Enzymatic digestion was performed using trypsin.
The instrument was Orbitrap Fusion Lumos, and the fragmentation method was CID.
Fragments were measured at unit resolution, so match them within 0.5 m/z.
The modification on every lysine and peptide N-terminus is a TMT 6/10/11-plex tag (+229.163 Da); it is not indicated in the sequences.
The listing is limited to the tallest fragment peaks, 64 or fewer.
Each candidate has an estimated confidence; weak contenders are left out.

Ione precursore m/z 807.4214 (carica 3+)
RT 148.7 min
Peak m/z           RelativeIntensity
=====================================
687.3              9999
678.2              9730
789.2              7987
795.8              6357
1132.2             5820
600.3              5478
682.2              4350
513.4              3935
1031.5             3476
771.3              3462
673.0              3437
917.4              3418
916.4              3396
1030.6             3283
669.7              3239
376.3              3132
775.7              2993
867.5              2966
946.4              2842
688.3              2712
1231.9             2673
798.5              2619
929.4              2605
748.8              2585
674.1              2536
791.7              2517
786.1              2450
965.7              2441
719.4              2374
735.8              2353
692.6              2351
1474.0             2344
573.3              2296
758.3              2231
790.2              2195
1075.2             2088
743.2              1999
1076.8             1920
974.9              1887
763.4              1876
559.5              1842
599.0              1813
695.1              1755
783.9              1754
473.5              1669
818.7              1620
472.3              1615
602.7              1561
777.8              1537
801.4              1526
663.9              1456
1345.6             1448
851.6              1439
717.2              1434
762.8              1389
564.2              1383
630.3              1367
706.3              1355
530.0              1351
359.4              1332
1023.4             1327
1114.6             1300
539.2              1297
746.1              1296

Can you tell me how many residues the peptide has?
Number of residues: 17.

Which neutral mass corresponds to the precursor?
2419.242 Da, from (m/z − 1.00728) × 3.

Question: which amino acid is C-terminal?
It is lysine (K).

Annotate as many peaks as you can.
376.3 y1 +K; 513.4 y2 +H; 600.3 y3 +S; 687.3 y4 +S; 946.4 y6 +QM; 1075.2 y7 +E; 974.9 y15²⁺; 472.3 b2 +EL; 573.3 b3 +T; 916.4 b6 +TEI; 1345.6 b10; 867.5 b13²⁺ +EQM; 929.4 y6-NH3; 1031.5 b7 or y16²⁺; 688.3 y4 13C

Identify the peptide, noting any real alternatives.
ELTTEIDSNIEQMSSHK
Reliability: 90%

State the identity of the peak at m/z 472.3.
m/z 472.3 is labelled b2, which refers to the first 2 residues (EL), charge 1+.

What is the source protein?
Keratin, type I cytoskeletal 10 (Krt10, P02535), residues 344 to 360.

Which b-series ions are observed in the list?
b2, b3, b6, b10 and b13.

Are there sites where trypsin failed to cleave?
There are none.